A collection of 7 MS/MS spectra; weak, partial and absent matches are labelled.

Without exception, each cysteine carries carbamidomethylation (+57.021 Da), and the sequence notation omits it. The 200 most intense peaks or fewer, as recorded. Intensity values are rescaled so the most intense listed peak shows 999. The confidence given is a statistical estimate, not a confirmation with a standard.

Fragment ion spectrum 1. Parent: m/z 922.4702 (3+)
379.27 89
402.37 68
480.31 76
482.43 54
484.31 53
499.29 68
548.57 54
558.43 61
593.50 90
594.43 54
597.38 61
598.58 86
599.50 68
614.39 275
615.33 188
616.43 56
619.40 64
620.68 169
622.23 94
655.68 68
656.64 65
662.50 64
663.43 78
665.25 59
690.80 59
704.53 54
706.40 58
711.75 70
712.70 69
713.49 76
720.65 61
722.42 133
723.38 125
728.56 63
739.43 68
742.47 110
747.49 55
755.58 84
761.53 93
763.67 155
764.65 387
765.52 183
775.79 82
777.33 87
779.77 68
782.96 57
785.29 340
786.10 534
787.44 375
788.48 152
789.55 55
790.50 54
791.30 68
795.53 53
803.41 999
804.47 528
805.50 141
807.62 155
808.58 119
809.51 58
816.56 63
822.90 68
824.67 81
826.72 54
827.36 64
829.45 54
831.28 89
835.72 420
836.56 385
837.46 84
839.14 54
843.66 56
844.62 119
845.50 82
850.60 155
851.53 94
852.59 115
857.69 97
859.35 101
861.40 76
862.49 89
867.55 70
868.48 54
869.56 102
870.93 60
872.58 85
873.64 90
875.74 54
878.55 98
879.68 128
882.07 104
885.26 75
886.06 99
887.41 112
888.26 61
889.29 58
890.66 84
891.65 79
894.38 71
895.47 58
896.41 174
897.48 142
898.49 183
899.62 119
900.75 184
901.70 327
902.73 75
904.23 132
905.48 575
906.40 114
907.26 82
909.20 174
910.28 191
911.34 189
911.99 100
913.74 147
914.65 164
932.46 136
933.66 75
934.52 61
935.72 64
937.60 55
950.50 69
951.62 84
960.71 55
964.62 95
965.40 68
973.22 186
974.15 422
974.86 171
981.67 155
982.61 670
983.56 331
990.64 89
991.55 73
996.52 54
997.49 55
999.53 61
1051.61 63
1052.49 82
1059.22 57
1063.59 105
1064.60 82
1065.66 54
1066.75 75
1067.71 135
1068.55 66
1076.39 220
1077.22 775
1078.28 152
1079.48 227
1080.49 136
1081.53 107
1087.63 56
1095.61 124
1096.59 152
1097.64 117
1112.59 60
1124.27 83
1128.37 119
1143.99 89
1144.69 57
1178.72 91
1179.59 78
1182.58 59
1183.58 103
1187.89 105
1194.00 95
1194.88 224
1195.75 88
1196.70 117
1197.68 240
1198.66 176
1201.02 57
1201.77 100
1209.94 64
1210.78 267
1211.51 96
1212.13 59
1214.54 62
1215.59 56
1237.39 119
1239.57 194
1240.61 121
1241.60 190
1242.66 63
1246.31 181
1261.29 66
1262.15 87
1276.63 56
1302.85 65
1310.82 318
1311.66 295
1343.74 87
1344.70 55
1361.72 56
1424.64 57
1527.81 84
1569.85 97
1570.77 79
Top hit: no peptide assigned
Precursor neutral mass: 2764.389 Da

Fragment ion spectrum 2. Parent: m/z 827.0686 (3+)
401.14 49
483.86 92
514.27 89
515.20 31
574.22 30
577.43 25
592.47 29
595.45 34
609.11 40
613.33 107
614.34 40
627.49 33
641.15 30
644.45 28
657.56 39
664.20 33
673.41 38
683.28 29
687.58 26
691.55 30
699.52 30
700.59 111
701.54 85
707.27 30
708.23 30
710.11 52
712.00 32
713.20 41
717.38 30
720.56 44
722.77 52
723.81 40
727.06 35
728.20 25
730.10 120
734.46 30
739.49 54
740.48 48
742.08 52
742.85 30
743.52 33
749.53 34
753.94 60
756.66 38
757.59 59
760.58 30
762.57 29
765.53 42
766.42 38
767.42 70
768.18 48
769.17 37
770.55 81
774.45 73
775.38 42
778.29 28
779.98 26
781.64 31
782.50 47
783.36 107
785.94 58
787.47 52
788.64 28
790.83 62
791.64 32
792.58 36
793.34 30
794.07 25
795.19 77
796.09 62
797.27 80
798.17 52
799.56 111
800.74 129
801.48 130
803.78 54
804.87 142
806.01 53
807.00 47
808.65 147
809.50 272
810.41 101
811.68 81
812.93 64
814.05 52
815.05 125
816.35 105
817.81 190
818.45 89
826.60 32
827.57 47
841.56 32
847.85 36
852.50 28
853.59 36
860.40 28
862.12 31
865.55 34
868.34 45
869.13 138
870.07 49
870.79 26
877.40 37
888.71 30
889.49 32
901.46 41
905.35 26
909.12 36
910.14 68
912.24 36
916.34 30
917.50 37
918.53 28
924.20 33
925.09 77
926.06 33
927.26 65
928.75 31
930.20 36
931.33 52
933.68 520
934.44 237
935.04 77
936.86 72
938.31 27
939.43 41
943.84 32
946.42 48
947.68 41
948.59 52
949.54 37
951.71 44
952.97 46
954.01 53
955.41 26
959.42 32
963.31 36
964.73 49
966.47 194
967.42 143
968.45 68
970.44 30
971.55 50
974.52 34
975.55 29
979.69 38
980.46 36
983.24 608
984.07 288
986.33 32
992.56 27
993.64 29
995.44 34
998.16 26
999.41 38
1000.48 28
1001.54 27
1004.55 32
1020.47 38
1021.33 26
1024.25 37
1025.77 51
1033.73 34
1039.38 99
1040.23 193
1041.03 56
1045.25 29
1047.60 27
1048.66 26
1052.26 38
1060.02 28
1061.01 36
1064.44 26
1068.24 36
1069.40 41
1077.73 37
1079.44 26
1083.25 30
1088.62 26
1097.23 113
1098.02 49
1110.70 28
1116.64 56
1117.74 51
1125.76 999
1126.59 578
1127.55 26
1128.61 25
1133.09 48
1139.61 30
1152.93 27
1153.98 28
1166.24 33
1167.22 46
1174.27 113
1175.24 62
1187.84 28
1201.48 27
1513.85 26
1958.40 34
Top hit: not identified
Precursor neutral mass: 2478.184 Da

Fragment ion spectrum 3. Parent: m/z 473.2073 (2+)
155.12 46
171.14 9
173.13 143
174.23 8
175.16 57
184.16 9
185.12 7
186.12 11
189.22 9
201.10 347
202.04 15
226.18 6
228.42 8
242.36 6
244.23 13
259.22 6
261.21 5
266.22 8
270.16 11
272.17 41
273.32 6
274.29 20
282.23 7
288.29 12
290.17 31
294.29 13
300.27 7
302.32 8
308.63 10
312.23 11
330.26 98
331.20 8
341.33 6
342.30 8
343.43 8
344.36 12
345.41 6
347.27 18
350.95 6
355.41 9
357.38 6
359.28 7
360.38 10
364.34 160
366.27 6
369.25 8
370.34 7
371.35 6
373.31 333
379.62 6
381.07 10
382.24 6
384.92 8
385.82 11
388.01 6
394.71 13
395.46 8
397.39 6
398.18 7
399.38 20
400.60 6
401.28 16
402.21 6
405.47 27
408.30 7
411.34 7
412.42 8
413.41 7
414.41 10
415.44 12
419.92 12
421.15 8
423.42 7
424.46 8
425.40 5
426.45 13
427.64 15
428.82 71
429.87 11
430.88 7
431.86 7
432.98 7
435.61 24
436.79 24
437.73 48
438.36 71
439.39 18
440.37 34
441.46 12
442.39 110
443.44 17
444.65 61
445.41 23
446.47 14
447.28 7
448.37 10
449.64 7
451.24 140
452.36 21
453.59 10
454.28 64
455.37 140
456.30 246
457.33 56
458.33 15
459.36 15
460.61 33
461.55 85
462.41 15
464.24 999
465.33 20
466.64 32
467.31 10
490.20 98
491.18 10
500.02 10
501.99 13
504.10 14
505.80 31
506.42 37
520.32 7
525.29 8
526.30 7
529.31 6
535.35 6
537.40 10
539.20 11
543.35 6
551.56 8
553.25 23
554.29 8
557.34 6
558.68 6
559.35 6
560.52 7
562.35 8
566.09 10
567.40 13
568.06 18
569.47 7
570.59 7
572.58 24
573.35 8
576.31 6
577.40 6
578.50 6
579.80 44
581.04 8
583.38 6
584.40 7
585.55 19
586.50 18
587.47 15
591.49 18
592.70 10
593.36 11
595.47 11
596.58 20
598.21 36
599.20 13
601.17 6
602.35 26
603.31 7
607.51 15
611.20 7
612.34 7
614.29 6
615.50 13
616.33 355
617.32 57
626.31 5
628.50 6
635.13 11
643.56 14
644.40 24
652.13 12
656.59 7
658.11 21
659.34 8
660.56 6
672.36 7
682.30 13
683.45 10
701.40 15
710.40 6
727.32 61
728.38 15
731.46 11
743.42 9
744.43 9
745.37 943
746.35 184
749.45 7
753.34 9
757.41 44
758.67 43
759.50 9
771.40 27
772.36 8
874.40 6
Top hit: none found
Precursor neutral mass: 944.400 Da

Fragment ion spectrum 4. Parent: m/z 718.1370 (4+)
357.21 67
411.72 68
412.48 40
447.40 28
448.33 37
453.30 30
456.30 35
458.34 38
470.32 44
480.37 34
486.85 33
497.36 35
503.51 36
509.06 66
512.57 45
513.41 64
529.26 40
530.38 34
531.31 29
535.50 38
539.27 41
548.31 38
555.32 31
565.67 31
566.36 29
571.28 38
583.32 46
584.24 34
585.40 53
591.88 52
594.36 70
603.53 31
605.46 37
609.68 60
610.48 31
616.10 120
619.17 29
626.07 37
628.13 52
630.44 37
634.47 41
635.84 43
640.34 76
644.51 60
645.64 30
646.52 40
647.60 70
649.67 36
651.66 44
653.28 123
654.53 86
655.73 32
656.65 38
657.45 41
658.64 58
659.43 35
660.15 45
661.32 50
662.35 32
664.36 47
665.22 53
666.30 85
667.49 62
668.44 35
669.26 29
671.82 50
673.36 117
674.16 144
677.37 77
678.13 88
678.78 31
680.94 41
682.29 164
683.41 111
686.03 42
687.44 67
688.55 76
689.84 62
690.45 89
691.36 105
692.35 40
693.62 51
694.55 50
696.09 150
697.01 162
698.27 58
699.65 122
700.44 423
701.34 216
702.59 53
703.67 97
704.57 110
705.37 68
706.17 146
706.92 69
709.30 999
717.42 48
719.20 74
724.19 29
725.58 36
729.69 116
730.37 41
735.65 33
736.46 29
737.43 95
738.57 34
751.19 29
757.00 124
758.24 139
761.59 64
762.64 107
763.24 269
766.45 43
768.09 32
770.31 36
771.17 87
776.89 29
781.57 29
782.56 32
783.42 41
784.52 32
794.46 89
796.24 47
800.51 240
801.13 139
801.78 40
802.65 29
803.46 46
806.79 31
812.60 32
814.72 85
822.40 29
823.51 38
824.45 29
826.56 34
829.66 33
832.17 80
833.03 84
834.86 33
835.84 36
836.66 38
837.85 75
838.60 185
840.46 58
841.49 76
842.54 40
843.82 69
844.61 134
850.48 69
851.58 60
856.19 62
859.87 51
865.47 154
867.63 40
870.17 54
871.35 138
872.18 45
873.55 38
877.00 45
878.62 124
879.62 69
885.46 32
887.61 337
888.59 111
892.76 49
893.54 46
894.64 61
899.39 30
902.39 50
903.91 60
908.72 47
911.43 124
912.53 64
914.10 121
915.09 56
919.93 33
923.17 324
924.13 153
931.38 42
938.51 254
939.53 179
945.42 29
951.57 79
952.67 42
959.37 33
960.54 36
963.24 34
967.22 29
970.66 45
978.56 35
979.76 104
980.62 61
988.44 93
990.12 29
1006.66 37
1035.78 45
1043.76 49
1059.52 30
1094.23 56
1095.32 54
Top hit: not identified
Precursor neutral mass: 2868.519 Da

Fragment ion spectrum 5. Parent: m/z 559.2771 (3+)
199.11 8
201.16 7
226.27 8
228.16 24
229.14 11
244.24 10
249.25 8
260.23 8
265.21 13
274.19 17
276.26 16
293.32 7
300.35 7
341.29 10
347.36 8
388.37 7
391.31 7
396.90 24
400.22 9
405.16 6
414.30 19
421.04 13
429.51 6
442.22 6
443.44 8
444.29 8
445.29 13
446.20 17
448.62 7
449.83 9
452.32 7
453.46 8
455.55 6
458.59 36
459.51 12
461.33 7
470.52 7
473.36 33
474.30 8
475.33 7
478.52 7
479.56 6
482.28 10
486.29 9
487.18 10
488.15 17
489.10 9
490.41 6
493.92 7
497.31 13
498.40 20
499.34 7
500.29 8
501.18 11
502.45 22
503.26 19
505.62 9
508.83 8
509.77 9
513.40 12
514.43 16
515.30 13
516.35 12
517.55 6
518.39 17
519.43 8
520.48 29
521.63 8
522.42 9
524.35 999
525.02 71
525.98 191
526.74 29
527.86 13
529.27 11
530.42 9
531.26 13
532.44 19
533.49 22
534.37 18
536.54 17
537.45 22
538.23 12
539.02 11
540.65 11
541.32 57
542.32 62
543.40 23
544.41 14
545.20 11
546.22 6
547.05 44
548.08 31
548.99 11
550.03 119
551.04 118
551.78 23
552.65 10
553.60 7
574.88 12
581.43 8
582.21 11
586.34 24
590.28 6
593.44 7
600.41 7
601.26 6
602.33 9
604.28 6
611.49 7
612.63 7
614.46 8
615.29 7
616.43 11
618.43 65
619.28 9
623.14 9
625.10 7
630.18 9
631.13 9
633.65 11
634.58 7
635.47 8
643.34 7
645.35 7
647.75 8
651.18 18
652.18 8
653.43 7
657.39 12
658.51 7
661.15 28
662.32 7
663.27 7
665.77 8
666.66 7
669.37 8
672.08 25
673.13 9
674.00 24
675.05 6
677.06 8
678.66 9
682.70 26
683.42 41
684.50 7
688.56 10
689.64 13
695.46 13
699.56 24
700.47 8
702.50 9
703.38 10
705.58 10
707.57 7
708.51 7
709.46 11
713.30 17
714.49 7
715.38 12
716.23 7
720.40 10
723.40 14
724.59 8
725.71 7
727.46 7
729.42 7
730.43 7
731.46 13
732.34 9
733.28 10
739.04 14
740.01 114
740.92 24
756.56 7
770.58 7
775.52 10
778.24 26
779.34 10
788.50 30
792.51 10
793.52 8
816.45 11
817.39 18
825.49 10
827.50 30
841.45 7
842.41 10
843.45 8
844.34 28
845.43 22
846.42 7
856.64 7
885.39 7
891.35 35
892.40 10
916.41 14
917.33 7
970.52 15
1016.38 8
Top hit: no confident match
Precursor neutral mass: 1674.809 Da

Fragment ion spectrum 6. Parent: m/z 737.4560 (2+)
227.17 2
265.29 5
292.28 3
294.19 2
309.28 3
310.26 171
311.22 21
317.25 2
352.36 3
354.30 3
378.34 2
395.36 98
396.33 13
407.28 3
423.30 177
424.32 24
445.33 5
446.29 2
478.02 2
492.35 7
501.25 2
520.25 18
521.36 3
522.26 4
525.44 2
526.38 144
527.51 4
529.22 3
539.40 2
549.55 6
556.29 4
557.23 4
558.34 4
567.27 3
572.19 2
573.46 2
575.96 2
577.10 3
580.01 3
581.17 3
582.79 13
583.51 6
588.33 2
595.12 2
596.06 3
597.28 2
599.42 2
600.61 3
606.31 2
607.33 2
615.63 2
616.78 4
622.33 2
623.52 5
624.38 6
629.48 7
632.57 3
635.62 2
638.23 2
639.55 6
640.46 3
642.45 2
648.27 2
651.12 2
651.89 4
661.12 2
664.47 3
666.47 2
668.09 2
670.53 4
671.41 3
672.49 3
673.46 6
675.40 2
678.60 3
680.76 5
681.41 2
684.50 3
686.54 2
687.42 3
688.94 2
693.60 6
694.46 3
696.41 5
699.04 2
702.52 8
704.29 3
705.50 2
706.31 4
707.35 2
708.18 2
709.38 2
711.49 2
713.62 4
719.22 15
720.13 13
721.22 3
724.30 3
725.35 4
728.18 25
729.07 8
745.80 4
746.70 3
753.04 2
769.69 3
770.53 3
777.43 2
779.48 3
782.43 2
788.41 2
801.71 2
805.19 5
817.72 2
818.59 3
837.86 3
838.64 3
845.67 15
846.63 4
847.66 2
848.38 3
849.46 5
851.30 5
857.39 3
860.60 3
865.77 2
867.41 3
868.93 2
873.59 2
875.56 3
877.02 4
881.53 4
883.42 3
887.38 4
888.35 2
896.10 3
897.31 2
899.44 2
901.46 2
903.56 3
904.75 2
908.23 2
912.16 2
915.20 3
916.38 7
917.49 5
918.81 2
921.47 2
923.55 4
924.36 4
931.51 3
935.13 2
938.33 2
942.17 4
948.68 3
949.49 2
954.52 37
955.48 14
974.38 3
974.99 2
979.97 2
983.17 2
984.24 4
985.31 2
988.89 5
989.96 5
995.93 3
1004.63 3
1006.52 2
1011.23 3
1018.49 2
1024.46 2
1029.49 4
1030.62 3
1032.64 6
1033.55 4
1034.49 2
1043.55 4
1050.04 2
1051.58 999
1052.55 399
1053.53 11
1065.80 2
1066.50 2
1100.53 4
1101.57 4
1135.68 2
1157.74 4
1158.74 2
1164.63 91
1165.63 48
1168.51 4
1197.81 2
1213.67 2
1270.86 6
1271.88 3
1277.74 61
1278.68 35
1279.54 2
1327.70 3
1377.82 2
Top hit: not identified
Precursor neutral mass: 1472.897 Da

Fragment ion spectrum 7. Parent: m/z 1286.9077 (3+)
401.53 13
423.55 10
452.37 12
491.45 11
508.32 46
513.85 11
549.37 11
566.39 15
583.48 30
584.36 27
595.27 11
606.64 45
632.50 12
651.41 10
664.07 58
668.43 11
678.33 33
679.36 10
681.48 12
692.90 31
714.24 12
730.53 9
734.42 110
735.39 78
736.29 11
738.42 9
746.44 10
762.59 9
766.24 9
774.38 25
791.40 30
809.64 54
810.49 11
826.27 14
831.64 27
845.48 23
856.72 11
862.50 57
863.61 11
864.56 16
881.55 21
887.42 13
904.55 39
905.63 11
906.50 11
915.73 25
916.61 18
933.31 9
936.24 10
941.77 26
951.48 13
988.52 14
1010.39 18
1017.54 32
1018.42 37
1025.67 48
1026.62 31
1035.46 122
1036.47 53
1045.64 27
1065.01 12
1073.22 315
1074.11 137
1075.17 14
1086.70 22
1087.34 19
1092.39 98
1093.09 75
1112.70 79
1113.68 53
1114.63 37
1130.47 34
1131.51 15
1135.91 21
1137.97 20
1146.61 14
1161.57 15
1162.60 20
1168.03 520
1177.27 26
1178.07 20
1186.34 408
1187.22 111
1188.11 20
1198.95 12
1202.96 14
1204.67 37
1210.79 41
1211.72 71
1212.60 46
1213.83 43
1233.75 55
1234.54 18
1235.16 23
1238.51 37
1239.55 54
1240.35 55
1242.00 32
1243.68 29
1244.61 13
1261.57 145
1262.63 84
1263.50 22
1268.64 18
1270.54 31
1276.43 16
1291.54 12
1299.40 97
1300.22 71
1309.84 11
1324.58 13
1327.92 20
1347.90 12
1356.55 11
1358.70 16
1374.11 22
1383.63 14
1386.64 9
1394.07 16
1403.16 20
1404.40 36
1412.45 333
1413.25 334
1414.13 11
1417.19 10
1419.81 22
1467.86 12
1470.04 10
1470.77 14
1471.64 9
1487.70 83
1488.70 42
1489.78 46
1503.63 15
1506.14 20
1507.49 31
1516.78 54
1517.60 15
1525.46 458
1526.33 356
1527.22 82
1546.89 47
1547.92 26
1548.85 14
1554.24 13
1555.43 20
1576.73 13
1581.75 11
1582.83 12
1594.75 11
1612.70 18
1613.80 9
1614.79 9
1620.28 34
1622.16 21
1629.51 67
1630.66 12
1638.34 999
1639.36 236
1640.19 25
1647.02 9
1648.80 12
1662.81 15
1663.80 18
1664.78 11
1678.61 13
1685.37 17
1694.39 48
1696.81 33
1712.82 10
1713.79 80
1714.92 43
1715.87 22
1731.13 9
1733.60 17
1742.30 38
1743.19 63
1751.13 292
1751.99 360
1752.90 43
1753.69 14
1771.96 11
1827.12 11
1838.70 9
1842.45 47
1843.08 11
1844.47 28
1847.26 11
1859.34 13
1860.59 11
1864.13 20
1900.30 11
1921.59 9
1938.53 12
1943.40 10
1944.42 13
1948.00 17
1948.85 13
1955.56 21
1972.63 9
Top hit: unassigned
Precursor neutral mass: 3857.701 Da

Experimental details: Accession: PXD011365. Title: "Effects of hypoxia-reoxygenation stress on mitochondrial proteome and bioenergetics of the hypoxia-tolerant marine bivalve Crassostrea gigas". Sample species: Magallana gigas. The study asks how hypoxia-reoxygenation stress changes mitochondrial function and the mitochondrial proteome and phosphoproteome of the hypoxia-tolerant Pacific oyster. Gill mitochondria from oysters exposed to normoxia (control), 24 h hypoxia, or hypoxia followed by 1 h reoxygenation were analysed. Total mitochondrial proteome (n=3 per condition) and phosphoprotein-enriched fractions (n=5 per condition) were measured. Enzymatic digestion was performed using trypsin. Low-resolution MS/MS; allow 0.5 m/z on fragment masses.